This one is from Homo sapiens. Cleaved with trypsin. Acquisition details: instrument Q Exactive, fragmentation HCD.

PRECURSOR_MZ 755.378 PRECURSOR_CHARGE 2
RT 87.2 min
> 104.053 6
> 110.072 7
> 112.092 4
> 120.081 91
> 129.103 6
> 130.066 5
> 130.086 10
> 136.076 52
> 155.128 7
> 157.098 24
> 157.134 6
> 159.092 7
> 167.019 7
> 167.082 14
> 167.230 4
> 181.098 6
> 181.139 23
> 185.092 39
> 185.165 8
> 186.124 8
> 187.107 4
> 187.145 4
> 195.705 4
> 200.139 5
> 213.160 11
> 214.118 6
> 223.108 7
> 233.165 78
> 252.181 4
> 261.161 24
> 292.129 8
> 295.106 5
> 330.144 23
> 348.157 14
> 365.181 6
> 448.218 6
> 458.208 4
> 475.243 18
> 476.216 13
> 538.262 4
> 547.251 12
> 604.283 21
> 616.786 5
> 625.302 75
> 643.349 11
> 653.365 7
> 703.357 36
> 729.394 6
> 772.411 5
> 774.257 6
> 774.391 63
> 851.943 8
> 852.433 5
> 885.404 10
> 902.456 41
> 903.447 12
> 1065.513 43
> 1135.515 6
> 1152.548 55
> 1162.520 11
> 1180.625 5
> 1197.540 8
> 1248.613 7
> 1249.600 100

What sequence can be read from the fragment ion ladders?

The 2+ precursor at m/z 755.378 corresponds to a neutral mass of 1508.741 Da.

y series, read from the C-terminus, beginning at water plus a proton (19.018):
y1 181.139: +162.121 = R(+6.02)
y3 475.243: +294.104 = maybe F + M(+15.99), or M + Y; order not shown
y4 604.283: +129.040 = E
y5 703.357: +99.074 = V
y6 774.391: +71.034 = A
y7 902.456: +128.065 = Q
y8 1065.513: +163.057 = Y
y9 1152.548: +87.035 = S
y10 1249.600: +97.052 = P
Delta (MH+ - last y): 260.15 = maybe F + L/I; order not shown

Partial sequence: <260.15>PSYQAVE<294.104>R[+6.0201].

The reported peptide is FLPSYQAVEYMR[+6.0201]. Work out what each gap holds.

260.15: FL, 260.152 by calculation
294.104: YM, 294.104 by calculation
Calculated mass 1508.743 Da; observed 1508.741 Da.

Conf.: near certain
Identified fragments:
181.139,y1
475.243,y3
604.283,y4
703.357,y5
774.391,y6
902.456,y7
1065.513,y8
1152.548,y9
1249.600,y10
625.302,y10^2+
261.161,b2
1135.515,y9-NH3
616.786,y10-NH3^2+
233.165,a2
157.098,int. PS-CO
167.082,int. PS-H2O
185.092,int. PS
292.129,int. YQ
330.144,int. PSY-H2O
348.157,int. PSY
476.216,int. PSYQ
547.251,int. PSYQA
104.053,imm. M
120.081,imm. F
136.076,imm. Y